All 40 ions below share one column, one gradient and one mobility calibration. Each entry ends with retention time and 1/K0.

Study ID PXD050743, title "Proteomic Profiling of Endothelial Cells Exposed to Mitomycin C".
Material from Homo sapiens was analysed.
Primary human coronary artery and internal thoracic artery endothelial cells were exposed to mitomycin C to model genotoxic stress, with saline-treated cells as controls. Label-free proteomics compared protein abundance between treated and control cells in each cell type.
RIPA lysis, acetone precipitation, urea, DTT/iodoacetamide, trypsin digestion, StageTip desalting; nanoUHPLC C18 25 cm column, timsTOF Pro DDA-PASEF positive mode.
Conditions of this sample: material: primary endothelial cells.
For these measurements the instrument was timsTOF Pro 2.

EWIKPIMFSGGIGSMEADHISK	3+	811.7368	49.0	1.076
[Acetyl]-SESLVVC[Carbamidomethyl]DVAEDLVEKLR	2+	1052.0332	62.6	1.241
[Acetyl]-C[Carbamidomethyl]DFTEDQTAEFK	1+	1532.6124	30.2	1.551
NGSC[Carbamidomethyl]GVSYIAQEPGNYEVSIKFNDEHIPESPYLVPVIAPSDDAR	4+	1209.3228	55.4	1.102
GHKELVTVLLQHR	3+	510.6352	22.8	0.806
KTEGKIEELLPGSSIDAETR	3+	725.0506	30.0	0.913
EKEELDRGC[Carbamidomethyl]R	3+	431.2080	5.9	0.736
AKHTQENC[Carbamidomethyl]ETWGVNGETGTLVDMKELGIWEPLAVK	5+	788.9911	55.7	0.987
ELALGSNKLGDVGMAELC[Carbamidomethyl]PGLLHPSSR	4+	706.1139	50.3	0.927
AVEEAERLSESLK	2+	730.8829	21.1	1.034
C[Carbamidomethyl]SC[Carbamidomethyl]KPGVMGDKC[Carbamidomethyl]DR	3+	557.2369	6.9	0.872
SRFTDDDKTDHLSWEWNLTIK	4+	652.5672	43.8	0.878
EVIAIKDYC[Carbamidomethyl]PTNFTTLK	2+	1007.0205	41.6	1.175
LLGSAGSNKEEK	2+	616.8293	7.3	0.981
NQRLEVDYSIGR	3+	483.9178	21.6	0.783
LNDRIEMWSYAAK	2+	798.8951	32.0	1.062
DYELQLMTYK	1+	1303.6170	39.9	1.537
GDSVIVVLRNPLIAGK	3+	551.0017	49.2	0.755
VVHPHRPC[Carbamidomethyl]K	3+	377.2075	5.3	0.714
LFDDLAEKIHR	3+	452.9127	29.8	0.724
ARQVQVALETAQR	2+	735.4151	15.0	0.997
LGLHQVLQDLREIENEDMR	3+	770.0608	55.7	0.953
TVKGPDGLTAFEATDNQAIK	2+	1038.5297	31.7	1.154
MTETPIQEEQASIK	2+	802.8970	22.4	1.023
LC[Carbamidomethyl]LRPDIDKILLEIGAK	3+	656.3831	56.9	0.906
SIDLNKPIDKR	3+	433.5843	13.1	0.714
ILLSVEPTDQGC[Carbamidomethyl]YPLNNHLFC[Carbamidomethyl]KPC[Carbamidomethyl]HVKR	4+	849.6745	37.2	0.988
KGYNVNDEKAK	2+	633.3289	5.9	0.896
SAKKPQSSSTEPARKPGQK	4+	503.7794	2.7	0.814
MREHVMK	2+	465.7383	5.8	0.792
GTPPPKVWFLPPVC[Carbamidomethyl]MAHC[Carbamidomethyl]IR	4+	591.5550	51.0	0.900
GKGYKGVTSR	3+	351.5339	5.5	0.699
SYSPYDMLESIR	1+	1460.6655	49.8	1.551
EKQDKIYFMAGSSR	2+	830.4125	17.7	1.037
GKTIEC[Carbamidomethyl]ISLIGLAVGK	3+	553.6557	48.4	0.800
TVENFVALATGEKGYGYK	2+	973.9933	40.2	1.194
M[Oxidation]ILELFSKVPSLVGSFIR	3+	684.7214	62.5	0.940
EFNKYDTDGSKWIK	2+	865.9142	19.5	1.055
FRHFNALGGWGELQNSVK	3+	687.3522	37.4	0.951
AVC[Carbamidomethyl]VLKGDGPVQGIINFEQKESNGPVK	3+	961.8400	44.2	1.059